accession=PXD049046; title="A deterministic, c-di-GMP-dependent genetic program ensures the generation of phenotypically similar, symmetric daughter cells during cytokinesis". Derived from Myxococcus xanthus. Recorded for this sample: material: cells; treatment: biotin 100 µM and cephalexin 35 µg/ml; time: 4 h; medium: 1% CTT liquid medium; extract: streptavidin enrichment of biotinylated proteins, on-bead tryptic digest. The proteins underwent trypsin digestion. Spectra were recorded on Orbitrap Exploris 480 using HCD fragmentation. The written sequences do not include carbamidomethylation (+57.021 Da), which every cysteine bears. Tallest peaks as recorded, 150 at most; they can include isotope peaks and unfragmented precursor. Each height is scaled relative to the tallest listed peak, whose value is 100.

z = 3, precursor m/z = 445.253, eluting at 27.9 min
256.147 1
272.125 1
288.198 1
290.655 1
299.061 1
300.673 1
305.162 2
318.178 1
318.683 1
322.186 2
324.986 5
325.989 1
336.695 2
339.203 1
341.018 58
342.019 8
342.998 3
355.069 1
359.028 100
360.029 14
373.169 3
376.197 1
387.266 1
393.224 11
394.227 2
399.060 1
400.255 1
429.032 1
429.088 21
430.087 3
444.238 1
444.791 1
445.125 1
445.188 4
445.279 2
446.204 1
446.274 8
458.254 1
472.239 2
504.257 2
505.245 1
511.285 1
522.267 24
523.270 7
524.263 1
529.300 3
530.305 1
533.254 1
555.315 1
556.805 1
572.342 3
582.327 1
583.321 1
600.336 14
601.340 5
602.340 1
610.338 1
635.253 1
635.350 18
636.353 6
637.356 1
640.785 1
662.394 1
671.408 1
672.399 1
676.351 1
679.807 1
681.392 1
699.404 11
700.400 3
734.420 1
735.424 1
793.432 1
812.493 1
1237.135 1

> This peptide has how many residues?
It has 12 residues.

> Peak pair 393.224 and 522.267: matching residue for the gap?
The difference is 129.043, which corresponds to glutamate (E), residue mass 129.043.

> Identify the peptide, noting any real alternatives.
KVTAEAVIEAFR
Chance of being right: 99%

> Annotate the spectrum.
322.186  y2+
393.224  y3+
522.267  y4+
635.350  y5+
318.178  y5++
734.420  y6+
400.255  b4+
529.300  b5+
600.336  b6+
300.673  b6++
699.404  b7+
812.493  b8+
305.162  y2-NH3+
376.197  y3-NH3+
504.257  y4-H2O+
505.245  y4-NH3+
511.285  b5-H2O+
256.147  b5-H2O++
582.327  b6-H2O+
681.392  b7-H2O+
572.342  a6+
671.408  a7+
272.125  int. AEA
373.169  int. TAEA
318.683  y5++ isotope
394.227  y3+ isotope
523.270  y4+ isotope
530.305  b5+ isotope
601.340  b6+ isotope
602.340  b6+ 2nd isotope
636.353  y5+ isotope
637.356  y5+ 2nd isotope
735.424  y6+ isotope